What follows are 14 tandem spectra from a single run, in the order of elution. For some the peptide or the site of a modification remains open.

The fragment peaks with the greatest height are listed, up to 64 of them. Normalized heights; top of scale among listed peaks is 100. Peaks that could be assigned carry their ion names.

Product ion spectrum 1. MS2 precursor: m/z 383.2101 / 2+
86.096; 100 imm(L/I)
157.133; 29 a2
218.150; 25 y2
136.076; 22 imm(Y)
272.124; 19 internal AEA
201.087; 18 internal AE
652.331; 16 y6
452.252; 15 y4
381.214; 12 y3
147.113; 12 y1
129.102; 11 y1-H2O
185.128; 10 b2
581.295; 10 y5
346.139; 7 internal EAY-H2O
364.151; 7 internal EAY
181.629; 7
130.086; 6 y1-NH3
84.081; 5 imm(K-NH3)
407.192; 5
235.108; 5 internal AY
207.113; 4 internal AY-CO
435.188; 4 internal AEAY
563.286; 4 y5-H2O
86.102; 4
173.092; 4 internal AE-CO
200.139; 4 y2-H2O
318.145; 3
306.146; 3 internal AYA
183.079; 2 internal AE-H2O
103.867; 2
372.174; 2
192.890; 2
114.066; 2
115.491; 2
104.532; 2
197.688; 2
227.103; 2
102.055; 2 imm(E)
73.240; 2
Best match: LAEAYAK
Confidence: 95%
Competing matches: -
Calculated mass: 764.4069 Da
Precursor mass error: -1.6 ppm
Residues whose order the peaks leave open: none

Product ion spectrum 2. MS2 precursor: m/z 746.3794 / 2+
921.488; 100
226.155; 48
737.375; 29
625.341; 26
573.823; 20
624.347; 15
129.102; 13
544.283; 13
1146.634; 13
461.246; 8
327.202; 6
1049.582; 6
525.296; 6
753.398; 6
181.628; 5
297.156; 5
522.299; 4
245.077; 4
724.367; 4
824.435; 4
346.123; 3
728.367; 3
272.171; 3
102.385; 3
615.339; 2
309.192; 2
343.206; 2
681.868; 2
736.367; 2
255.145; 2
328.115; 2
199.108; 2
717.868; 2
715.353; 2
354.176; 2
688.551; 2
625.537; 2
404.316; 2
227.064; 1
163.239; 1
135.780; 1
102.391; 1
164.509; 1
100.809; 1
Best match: no confident match

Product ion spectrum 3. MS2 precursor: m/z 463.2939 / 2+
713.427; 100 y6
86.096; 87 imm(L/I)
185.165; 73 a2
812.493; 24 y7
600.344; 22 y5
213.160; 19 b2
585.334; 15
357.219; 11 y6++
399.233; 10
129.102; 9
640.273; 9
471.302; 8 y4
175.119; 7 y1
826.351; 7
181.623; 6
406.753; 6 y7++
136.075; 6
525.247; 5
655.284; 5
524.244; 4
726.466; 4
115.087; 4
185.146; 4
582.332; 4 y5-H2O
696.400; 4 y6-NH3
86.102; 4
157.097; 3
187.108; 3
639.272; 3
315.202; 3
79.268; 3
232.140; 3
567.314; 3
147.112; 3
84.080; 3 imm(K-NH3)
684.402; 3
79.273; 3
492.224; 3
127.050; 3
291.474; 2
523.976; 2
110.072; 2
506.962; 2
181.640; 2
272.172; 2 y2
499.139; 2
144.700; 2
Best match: IVIEAKPR
Confidence: 90%
Competing matches: -
Calculated mass: 924.5757 Da
Precursor mass error: -2.6 ppm
Residues whose order the peaks leave open: A5-K6

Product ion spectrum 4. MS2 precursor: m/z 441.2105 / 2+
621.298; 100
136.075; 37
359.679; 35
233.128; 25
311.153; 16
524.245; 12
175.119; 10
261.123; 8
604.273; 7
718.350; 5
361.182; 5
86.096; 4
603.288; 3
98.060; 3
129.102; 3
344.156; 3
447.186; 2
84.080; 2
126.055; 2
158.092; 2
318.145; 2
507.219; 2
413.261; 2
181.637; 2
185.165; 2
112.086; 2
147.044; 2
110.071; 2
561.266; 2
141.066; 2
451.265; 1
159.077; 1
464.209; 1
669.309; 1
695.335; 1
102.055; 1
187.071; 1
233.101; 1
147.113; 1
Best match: none found

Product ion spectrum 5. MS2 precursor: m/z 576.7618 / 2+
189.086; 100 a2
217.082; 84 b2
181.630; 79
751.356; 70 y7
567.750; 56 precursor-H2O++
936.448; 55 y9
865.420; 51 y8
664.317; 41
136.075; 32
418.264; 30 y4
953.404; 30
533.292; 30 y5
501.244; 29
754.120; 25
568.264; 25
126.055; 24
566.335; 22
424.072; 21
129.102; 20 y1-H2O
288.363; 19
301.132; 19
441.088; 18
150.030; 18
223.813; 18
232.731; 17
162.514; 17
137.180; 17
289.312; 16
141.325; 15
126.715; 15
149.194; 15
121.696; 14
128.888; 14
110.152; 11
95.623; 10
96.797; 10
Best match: SEANSMDASLK
Confidence: 90%
Competing matches: -
Calculated mass: 1151.5129 Da
Precursor mass error: -3.3 ppm
Residues whose order the peaks leave open: S1-E2, S5-M6, A8-K11

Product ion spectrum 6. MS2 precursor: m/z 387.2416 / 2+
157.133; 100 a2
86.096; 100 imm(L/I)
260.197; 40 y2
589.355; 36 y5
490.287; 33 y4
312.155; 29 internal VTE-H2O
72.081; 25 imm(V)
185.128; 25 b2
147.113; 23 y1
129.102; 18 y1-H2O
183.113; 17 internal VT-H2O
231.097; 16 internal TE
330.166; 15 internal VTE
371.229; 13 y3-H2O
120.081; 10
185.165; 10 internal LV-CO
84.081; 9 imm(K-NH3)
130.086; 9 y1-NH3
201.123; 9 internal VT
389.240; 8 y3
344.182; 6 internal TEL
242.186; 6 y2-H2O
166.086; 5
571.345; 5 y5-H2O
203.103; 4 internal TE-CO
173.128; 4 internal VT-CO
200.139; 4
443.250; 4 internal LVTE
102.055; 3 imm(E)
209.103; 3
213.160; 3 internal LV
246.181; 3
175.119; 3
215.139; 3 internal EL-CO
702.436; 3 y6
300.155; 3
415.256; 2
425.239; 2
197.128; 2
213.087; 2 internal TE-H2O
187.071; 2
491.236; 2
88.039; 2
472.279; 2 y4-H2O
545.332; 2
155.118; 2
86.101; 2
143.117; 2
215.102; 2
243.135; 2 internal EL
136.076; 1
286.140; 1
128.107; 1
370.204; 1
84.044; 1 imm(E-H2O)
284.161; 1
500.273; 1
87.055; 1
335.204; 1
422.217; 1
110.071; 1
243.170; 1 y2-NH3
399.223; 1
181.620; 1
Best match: ALVTELK
Confidence: 95%
Competing matches: -
Calculated mass: 772.4695 Da
Precursor mass error: -1.0 ppm
From protein: Chaperonin 60 subunit beta 1, chloroplastic (CPN60B1, P21240)
Organism: Arabidopsis thaliana
Residues whose order the peaks leave open: none

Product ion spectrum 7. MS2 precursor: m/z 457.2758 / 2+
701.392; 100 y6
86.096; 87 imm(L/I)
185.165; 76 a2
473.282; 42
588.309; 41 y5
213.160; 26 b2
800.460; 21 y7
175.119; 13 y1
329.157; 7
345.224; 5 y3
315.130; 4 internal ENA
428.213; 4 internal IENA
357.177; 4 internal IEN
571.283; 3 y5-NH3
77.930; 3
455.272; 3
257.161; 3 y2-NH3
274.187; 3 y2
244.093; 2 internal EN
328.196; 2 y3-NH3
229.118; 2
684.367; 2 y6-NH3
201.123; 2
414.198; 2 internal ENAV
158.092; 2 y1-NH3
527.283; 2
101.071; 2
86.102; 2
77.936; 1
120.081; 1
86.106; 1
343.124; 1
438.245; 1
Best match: LVIENAVR
Confidence: 95%
Competing matches: -
Calculated mass: 912.5393 Da
Precursor mass error: -2.4 ppm
Residues whose order the peaks leave open: E4-N5

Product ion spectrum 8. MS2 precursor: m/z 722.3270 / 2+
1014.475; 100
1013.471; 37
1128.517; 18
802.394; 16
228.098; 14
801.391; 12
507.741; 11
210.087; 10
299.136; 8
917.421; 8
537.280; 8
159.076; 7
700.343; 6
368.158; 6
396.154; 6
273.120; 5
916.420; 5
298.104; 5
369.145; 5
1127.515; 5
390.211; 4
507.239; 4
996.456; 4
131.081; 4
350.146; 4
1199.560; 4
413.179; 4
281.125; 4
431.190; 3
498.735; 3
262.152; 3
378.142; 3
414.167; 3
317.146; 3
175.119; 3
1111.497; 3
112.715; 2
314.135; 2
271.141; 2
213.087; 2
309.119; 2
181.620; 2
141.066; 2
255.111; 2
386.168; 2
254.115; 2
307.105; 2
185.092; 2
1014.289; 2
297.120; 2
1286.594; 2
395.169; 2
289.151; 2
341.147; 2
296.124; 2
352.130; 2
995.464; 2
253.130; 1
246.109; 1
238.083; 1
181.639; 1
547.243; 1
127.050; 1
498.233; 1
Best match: unassigned

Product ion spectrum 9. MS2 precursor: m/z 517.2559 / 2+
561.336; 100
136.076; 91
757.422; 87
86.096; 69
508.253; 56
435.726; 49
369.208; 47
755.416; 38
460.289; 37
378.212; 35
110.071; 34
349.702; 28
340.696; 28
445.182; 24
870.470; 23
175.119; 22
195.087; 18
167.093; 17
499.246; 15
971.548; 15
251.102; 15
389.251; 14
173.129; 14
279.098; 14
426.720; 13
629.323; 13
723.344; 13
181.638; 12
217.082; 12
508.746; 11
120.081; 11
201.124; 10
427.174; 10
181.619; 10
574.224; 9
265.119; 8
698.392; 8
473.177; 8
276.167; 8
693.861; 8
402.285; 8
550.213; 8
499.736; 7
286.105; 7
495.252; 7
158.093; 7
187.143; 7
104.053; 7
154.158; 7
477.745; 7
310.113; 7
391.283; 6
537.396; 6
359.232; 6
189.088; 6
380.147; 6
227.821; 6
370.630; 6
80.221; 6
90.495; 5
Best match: unknown

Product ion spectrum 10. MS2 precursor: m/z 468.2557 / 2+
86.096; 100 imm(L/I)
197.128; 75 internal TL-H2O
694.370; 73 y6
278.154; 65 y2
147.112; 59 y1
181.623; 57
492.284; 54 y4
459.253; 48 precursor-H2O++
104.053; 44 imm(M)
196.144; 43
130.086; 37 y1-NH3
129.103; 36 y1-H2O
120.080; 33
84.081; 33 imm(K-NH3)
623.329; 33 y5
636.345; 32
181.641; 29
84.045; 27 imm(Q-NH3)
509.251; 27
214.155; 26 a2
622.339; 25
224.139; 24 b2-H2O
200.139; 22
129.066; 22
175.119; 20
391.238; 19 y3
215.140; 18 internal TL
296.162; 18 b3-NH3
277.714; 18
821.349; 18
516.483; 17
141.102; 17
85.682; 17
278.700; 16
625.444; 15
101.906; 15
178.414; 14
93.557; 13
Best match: QLAMTLMK
Confidence: 99%
Competing matches: -
Calculated mass: 934.4980 Da
Precursor mass error: -1.2 ppm
Residues whose order the peaks leave open: Q1-L2

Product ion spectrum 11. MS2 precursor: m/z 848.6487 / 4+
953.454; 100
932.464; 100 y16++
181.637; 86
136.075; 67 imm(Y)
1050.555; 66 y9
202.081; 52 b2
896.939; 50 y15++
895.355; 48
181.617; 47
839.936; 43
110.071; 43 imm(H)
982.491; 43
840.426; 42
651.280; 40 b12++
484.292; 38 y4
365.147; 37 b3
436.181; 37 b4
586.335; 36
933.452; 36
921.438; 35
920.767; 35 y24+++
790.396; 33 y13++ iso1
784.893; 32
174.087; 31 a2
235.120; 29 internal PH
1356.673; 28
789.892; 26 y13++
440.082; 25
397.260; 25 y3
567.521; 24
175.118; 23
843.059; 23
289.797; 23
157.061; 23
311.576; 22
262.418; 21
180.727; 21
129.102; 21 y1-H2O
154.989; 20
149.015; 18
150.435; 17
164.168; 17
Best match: NSYAVPHNESSDQVAVDIDYHHNMLASHLK
Confidence: 90%
Competing matches: -
Calculated mass: 3390.5688 Da
Precursor mass error: -0.9 ppm
Residues whose order the peaks leave open: N1-S2, V5-P6, H7-D12, Q13-V14, V16-D17, I18-H21, H22-A26, H28-K30

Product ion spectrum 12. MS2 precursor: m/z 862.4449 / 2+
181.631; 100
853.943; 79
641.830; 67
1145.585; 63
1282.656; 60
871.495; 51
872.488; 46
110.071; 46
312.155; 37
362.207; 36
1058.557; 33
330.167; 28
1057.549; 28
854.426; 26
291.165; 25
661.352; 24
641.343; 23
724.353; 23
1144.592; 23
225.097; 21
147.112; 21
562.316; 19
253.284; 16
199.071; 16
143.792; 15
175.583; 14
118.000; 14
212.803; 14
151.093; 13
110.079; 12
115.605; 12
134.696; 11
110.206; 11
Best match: not identified

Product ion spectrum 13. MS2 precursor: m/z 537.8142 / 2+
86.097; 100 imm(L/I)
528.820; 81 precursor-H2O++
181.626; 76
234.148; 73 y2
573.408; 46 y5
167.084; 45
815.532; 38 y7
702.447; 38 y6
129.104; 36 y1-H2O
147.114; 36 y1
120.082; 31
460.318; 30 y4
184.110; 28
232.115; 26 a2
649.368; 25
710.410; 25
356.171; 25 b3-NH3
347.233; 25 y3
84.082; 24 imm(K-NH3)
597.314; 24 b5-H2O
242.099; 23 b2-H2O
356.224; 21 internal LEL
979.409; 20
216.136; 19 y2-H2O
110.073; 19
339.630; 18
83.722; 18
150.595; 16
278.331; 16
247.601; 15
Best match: QMLELLLSK
Confidence: 99%
Competing matches: -
Calculated mass: 1073.6155 Da
Precursor mass error: -1.5 ppm
Residues whose order the peaks leave open: Q1-M2

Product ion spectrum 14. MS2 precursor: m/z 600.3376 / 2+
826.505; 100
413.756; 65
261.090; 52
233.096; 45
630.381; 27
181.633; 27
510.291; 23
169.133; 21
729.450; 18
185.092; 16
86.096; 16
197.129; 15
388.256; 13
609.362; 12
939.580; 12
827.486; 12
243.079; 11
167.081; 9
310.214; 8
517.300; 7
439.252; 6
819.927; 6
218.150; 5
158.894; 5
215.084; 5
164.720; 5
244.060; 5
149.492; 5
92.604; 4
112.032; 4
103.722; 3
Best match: unknown

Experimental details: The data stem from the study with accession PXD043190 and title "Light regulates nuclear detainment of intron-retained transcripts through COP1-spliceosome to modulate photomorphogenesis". Sample species: Arabidopsis thaliana. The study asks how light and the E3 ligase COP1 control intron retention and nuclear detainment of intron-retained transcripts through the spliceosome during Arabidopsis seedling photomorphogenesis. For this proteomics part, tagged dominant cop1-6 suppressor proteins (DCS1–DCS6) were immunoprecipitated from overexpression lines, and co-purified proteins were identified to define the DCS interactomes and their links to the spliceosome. Sample conditions: genotype: DCS3 overexpression (HA tag); treatment: immunoprecipitation bait DCS3 (HA tag). For digestion, trypsin was used. Spectra were acquired by HCD fragmentation; the instrument was Orbitrap Fusion.